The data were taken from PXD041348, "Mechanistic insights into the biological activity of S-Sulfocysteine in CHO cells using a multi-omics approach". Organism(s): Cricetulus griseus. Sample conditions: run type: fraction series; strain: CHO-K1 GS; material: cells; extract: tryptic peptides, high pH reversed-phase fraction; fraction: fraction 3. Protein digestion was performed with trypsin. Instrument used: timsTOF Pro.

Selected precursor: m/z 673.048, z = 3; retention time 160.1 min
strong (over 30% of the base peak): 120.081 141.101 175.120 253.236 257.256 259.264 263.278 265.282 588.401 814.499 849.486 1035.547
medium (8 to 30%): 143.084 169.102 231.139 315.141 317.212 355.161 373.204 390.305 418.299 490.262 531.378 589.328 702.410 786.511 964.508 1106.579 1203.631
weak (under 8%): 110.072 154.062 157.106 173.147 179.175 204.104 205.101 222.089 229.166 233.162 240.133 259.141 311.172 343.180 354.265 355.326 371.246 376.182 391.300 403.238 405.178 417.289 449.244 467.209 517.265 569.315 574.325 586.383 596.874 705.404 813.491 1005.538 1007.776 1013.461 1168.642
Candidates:
* [TMTpro]-LLGPEPAADFLVSVER	99%
Modifications: a TMTpro tag on the N-terminus | Chemical formula: C86[13C]7H150N20[15N]2O27 | Explained intensity: 47% | Bonds covered: 13 of 15 | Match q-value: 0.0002 | Organism: Cricetulus griseus | Order not shown by the fragments: P4-E5, V14-E15
Fragment assignments: immonium F at 120.081; y1 at 175.120; internal PAA at 240.133; internal PAAD at 355.161; a1 at 390.305; y3 at 403.238; internal AADF at 405.178; b1 at 418.299; y4 at 490.262; b2 at 531.378; b3 at 588.401; y5 at 589.328; y6 at 702.410; b5 at 814.499; y7 at 849.486; y8 at 964.508; y9 at 1035.547; y10 at 1106.579; b9 at 1168.642; y11 at 1203.631